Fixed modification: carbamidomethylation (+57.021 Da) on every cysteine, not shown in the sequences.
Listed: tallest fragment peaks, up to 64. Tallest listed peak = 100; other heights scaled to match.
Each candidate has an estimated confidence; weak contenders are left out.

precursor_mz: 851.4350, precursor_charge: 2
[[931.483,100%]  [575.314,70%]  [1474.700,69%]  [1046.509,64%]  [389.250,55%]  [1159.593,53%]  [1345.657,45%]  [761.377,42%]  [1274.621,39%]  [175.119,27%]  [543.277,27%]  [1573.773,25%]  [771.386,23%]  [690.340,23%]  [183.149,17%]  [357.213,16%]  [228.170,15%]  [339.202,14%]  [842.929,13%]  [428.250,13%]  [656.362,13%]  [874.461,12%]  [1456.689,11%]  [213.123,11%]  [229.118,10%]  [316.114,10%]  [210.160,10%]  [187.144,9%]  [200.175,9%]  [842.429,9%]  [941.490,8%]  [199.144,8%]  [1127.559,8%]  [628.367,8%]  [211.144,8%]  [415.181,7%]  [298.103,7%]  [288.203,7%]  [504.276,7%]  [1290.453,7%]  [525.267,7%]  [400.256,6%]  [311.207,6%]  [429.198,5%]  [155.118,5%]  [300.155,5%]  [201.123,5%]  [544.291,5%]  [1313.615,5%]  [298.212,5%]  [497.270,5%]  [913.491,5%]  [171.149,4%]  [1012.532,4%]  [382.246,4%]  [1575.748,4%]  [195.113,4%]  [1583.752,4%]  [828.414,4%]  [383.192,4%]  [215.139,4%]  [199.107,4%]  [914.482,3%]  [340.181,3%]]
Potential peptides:
  KVEADLDGLADADTIR, near certain, 99%
Modified residues: none
Calculated monoisotopic mass: 1700.8581 Da
Explained intensity: 90%
Backbone bonds with an ion: 15 of 15
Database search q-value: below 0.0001
From protein: Aldolase (SPO1886, Q5LS82)
Location: 71-86
Residues whose order the peaks leave open: none
Matched peaks: 175.119 [y1], 288.203 [y2], 389.250 [y3], 504.276 [y4], 575.314 [y5], 690.340 [y6], 761.377 [y7], 874.461 [y8], 931.483 [y9], 1046.509 [y10], 1159.593 [y11], 1274.621 [y12], 1345.657 [y13], 1474.700 [y14], 1573.773 [y15], 228.170 [b2], 357.213 [b3], 428.250 [b4], 543.277 [b5], 656.362 [b6], 771.386 [b7], 828.414 [b8], 941.490 [b9], 1012.532 [b10], 1127.559 [b11], 1313.615 [b13], 1456.689 [y14-H2O], 210.160 [b2-H2O], 211.144 [b2-NH3], 339.202 [b3-H2O], 525.267 [b5-H2O], 200.175 [a2], 400.256 [a4], 628.367 [a6], 913.491 [a9], 842.429 [prec-H2O²⁺], 842.929 [prec-NH3²⁺], 187.144 [int TI-CO], 201.123 [int VE-CO], 215.139 [int TI], 229.118 [int VE], 298.103 [int EAD-H2O], 300.155 [int VEA], 316.114 [int EAD], 415.181 [int VEAD], 429.198 [int EADL]

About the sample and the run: The study covers Alteromonas macleodii and Ruegeria pomeroyi DSS-3. Conditions of this sample: strain: DSS-3; material: cells; medium: acetate. The enzyme used for digestion was trypsin. Analysis was carried out on Orbitrap Fusion.